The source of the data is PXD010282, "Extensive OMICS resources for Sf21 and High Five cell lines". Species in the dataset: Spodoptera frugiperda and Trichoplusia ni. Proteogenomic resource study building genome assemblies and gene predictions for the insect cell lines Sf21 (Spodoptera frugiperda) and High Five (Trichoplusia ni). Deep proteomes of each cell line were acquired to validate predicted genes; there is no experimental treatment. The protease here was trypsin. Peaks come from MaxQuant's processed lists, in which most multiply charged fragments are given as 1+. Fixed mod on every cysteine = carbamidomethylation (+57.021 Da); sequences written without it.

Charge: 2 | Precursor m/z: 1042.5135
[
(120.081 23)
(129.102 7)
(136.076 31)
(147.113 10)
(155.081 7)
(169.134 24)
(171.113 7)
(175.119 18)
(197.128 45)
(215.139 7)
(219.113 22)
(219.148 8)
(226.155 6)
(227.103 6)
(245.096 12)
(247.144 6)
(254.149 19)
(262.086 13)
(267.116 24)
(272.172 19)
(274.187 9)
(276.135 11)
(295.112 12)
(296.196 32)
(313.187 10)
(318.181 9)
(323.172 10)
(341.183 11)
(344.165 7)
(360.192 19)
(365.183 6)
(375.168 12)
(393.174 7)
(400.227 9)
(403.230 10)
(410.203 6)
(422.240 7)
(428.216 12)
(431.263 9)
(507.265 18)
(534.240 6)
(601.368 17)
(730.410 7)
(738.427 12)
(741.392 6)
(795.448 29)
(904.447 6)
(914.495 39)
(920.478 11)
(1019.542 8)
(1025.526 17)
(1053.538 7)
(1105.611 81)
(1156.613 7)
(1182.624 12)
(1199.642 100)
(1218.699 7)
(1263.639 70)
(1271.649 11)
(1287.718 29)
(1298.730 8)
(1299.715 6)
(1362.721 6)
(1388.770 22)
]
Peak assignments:
y11-CH4SO 1199.642
y11 1263.639
immonium Y 136.076
a2 267.116
y6 601.368
b2 295.112
y8 920.478
y1 147.113
y4 431.263
y9 1019.542
y7 730.410
y1-H2O 129.102
y12 1362.721
Sequences that fit:
1. YMSSGPVVPM[Oxidation]VW[Trp->Kynurenin]EGLNAVK [good, 85%]
Modified residues: oxidation on M10 and oxidation to kynurenine on W12 | Calculated monoisotopic mass: 2083.0118 Da | Precursor error: +0.3 ppm | Bonds covered: 9 of 18 | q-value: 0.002 | Observed mass: 2083.012 Da | Order not fixed by the main ion series: Y1-M2, S3-V7, P9-M10, G14-L15, N16-V18